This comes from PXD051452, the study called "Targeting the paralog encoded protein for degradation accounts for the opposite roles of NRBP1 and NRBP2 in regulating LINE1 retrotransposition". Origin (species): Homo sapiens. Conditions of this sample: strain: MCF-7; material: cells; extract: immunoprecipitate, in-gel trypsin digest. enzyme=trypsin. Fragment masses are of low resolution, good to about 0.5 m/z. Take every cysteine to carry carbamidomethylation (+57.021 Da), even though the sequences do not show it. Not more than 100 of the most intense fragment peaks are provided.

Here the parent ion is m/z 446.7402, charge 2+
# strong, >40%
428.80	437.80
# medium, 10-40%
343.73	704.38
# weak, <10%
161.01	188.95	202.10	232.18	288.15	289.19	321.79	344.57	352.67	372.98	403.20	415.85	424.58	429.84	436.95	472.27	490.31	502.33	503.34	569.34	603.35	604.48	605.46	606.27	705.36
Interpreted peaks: no ion series assigned
Best match: no confident match
Precursor neutral mass: 891.466 Da